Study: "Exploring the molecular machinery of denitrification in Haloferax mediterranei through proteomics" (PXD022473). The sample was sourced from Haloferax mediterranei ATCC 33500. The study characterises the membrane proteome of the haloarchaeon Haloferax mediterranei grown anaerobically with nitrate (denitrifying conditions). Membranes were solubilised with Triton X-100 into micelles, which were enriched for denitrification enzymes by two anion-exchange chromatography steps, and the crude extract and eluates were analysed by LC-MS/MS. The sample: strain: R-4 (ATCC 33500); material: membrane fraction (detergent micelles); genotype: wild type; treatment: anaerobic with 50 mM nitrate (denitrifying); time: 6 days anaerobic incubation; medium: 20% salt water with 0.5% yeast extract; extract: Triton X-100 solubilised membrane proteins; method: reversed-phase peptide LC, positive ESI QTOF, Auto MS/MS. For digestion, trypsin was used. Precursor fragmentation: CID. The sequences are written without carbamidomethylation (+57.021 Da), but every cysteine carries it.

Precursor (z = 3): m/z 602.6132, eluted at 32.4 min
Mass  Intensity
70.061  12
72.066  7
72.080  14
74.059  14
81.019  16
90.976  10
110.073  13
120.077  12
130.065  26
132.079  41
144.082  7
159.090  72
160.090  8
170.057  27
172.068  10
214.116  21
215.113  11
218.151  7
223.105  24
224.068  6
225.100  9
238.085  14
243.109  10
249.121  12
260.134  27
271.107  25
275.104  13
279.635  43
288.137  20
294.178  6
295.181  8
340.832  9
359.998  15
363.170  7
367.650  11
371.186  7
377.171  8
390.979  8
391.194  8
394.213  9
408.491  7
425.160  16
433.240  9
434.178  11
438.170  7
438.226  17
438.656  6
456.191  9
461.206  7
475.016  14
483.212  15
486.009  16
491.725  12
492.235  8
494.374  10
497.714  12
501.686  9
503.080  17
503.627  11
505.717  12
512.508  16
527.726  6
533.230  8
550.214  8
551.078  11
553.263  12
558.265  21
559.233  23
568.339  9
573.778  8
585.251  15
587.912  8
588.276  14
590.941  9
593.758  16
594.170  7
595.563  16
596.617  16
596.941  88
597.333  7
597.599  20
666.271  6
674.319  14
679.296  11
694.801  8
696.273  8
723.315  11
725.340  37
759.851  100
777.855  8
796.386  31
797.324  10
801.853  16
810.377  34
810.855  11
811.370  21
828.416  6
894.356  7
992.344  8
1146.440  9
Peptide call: WTGNGGSHNVAATDGSFK [almost certain, 99%]
Share of listed intensity explained: 37%
Cleavages seen: 11 of 17
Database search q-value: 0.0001
Protein match: Halocyanin (hcp5, I3R6L9)
Species: Haloferax mediterranei
Order not fixed by the main ion series: G3-N4, G5-S7, A12-T13, D14-S16
What each peak is: y1^2 74.059, y2 294.178, y5 553.263, y7 725.340, y7^2 363.170, y8 796.386, y11^2 573.778, y14^2 674.319, y16^2 759.851, y17^2 810.377, b2 288.137, b8 797.324, b9^2 456.191, b10^2 505.717, y17-NH3^2 801.853, b9-NH3 894.356, a2 260.134, precursor-H2O^3 596.617, precursor-NH3^3 596.941, immonium V 72.080, immonium H 110.073, immonium W 159.090